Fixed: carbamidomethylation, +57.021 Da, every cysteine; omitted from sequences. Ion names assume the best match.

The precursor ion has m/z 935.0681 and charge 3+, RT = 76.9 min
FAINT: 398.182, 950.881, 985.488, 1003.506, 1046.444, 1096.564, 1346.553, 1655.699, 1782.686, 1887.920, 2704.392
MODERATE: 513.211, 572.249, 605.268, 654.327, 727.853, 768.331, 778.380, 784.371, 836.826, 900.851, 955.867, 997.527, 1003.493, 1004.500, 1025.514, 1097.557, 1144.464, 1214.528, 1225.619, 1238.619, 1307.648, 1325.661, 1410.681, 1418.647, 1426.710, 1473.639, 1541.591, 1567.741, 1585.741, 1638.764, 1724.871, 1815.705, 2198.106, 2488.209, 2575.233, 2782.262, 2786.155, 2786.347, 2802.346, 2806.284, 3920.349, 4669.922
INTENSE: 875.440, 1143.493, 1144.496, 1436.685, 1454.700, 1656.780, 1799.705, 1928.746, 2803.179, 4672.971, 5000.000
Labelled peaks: 778.380: y7; 875.440: y8 +P; 1003.493: y9 +Q; 398.182: b3 +NPW; 513.211: b4 +D; 1541.591: b12; 836.826: b13++ +M; 900.851: b14++ +Q; 1928.746: b15 +Q; 985.488: y9-H2O; 1782.686: b14-H2O; 955.867: b15-H2O++; 2803.179: precursor; 1004.500: y9 isotope
Putative peptide: NPWDPFHCADWDMQQPSATCLAR - tentative, 45% or NPWDPFHCADWDMQQPSATCIAR - tentative, 45%
Mass alone cannot separate the I and L versions.
Precursor neutral mass: 2802.182 Da

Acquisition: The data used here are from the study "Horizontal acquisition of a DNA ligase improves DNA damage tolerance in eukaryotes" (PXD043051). Sample organism: Adineta vaga. Conditions of this sample: material: whole animal soluble protein extract. Enzyme used for proteolysis: trypsin. Instrument = timsTOF Pro.